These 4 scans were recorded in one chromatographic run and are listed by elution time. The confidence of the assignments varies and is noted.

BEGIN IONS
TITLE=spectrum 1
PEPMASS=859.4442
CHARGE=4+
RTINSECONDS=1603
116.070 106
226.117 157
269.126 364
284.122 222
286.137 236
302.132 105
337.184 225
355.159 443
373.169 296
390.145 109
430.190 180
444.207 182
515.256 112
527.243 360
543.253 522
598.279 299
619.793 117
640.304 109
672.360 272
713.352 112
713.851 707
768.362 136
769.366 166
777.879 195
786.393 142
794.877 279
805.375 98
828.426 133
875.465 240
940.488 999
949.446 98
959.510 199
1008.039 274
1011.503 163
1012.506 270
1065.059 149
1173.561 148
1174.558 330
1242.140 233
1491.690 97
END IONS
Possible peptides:
1. [Acetyl]-SATAATAPPAAPAGEGGPPAPPPNLTSNRRLQQTQ (0.90)
Matched peaks:
940.488	y28^3
355.159	b4-H2O
527.243	b6-H2O
598.279	b7-H2O
373.169	b4
1008.039	y18^2
672.360	y18^3
875.465	y15^2
1242.140	y24^2
337.184	internal APPA
284.122	b3-H2O
959.510	y17^2
444.207	b5
226.117	internal PAG
1065.059	y20^2
828.426	y24^3
713.352	b8
302.132	b3

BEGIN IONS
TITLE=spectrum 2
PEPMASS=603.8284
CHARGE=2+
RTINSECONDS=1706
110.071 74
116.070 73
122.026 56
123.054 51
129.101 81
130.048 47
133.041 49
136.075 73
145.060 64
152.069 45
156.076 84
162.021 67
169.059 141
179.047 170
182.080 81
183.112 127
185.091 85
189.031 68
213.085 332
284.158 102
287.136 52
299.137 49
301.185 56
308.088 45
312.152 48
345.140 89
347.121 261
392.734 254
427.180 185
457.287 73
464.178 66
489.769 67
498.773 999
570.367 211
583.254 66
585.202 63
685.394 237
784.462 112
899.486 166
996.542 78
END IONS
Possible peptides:
1. [Gln->pyro-Glu]-QVPDVDIRGPK (0.99)
Matched peaks:
498.773	y9^2
213.085	internal PD
392.734	y7^2
685.394	y6
570.367	y5
427.180	internal PDVD
899.486	y8
183.112	a2
784.462	y7
284.158	y3-NH3
185.091	internal PD-CO
129.101	y1-H2O
996.542	y9
457.287	y4
489.769	y9-H2O^2
301.185	y3
312.152	internal VPD

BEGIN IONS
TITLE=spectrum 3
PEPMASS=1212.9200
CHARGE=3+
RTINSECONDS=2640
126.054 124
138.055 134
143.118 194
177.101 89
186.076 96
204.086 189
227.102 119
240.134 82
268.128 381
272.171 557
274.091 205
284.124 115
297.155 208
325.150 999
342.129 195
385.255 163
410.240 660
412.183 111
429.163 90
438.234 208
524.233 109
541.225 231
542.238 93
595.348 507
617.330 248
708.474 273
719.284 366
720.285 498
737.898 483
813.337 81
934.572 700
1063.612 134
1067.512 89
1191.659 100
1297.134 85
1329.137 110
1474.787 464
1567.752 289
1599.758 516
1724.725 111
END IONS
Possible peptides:
1. QGVGIPEDSIFTMADRGEC[Carbamidomethyl]VPGEQEPEPILIPR (0.60)
Matched peaks:
325.150	b4-NH3
934.572	y8
272.171	y2
737.898	y13^2
1474.787	y13
268.128	b3-NH3
708.474	y6
541.225	internal PGEQE
438.234	b5-NH3
342.129	internal PED
385.255	y3
1063.612	y9
227.102	internal PE
284.124	internal PGE
412.183	internal PGEQ
1191.659	y10
429.163	internal PEDS

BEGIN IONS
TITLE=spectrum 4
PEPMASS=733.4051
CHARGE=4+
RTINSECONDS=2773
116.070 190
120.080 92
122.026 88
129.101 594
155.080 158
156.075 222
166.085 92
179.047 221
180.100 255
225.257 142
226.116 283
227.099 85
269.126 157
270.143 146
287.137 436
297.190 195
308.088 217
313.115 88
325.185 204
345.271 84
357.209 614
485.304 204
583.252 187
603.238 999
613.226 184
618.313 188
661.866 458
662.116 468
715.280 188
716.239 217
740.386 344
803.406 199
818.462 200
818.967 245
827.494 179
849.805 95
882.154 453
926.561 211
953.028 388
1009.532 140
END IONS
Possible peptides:
1. [Acetyl]-MIPGGLSEAKPATPEIQEIVDKVKPQL (0.90)
Matched peaks:
357.209	y3
662.116	y25^4+i
661.866	y25^4
882.154	y25^3
287.137	b2
953.028	y17^2
818.967	y14^2+i
926.561	y8
485.304	y4
325.185	internal IPGG
818.462	y14^2
297.190	internal AKP
827.494	y7
269.126	b2-H2O
270.143	internal PAT
849.805	y24^3

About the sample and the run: organism=Homo sapiens. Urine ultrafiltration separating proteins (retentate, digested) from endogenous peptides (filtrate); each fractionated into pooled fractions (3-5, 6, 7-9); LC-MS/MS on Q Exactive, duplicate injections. The sample: material: urine; clinical group: healthy; extract: endogenous peptide fraction (ultrafiltrate); fraction: fraction 6; method: LC-MS/MS, Q Exactive. Fragmentation | HCD.